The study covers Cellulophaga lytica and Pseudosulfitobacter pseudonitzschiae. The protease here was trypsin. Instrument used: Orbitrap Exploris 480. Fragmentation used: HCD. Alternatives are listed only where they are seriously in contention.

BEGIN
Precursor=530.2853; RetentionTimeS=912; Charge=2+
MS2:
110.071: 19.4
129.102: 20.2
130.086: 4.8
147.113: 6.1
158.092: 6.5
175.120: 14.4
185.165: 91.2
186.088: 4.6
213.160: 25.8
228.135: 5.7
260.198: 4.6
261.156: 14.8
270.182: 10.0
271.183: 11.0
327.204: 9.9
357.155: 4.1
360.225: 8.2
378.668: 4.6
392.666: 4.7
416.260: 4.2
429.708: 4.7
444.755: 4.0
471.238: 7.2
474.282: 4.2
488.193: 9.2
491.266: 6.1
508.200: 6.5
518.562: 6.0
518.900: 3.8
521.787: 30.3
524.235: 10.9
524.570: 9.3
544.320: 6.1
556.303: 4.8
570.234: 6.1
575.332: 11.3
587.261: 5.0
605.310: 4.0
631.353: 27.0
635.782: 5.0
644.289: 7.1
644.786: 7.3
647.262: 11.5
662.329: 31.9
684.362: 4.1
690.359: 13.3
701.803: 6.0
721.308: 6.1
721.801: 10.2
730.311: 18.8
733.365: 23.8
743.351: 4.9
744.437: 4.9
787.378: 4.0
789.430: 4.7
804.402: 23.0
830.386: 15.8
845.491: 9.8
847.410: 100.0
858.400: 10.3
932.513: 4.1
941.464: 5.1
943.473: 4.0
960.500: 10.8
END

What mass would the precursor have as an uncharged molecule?
1058.556 Da, the result of (m/z minus 1.00728) times 2.

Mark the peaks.
y1 147.113 | y2 261.156 | y3 360.225 | y4 491.266 | y5 605.310 | y6 662.329 | y7 733.365 | y8 847.410 | y9 960.500 | b2 213.160 | b3 327.204 | y1-18 129.102 | y1-17 130.086 | y8-17 830.386 | y9-17 943.473 | a2 185.165 | internal NA-28 158.092 | internal NA 186.088 | internal IN 228.135 | internal NAGN 357.155

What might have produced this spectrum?
1. VINAGNMVNK	near certain
Probable co-eluting peptide: KGDSGSDHNDTWLR (3+, m/z 529.91): y1 175.120 | y3 474.282 | y4 575.332 | b7 647.262 | y5 690.359 | y6 804.402 | y7 941.464